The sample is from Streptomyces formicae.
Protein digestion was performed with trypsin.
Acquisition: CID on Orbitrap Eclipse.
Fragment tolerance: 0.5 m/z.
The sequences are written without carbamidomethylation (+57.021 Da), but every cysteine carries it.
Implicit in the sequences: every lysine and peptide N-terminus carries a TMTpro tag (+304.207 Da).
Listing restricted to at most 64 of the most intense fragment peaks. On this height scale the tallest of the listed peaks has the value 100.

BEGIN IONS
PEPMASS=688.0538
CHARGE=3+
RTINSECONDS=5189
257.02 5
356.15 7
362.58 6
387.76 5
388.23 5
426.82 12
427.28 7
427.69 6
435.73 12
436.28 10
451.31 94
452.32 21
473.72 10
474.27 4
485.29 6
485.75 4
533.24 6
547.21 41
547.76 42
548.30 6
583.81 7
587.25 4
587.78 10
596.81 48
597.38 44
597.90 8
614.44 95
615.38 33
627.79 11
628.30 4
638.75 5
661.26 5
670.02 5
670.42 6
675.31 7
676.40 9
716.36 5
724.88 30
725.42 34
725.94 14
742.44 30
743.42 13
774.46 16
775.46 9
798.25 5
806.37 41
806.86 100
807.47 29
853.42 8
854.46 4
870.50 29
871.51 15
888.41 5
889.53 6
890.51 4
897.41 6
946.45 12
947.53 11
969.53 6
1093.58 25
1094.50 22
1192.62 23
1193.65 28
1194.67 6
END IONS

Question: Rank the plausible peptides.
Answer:
1. AGELVDGFVQQYK [near certain, 99%]

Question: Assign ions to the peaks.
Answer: y1 451.31 | y2 614.44 | y3 742.44 | y4 870.50 | y4²⁺ 435.73 | y5 969.53 | y5²⁺ 485.29 | y7²⁺ 587.25 | b4 675.31 | b5 774.46 | b6 889.53 | b7 946.45 | b7²⁺ 473.72 | b8 1093.58 | b8²⁺ 547.76 | b9 1192.62 | b9²⁺ 596.81 | b11²⁺ 724.88 | b12²⁺ 806.86 | y4-NH3 853.42 | y1 13C 452.32 | y2 13C 615.38 | y3 13C 743.42 | b5 13C 775.46 | y4-NH3 13C 854.46 | b6 13C 890.51

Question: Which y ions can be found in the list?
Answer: y1, y2, y3, y4, y5 and y7.

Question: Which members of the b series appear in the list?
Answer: b4, b5, b6, b7, b8, b9, b11 and b12.

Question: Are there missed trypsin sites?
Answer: No missed cleavages.

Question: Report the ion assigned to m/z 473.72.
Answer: m/z: 473.72 | Ion: b7²⁺ | Description: the first 7 residues (AGELVDG), charge 2+